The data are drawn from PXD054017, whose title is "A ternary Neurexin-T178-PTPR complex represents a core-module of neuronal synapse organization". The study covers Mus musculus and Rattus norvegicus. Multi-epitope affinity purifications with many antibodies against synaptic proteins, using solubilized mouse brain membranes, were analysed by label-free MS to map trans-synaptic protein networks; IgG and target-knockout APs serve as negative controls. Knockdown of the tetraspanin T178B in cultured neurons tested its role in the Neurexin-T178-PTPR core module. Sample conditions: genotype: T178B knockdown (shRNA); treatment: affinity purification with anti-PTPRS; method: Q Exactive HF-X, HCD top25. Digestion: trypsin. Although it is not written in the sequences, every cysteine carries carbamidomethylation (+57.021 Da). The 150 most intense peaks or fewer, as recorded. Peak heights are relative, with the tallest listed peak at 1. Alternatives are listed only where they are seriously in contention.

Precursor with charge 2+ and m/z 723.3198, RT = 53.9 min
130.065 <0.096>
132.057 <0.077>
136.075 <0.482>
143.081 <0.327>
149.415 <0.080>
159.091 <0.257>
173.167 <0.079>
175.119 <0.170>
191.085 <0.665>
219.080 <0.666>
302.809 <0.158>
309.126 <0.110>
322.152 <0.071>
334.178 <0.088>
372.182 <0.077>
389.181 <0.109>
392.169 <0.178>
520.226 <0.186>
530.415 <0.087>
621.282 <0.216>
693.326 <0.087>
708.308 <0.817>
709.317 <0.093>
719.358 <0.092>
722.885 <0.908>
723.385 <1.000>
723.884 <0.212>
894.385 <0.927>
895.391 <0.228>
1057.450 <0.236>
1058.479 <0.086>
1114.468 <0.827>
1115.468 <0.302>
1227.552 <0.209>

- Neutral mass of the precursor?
  1444.625 Da, found by subtracting 1.00728 from the m/z and multiplying the difference by 2.

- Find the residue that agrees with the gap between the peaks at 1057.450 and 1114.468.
  Gap 57.018: glycine (G), residue mass 57.021.

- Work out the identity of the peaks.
  Imm-Y = 136.075, Imm-W = 159.091, y1 = 175.119, a2 = 191.085, b2 = 219.080, b4 = 389.181, y3 = 392.169, y4 = 520.226, y5 = 621.282, y6 = 708.308, y6 M+1 = 709.317, y7 = 894.385, y7 M+1 = 895.391, y8 = 1057.450, y9 = 1114.468, y9 M+1 = 1115.468, y10 = 1227.552

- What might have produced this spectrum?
  SMLGYWSTQGCR - confident

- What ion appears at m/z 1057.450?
  Ion: y8. m/z: 1057.450. Corresponds to the last 8 residues (YWSTQGCR), charge 1+.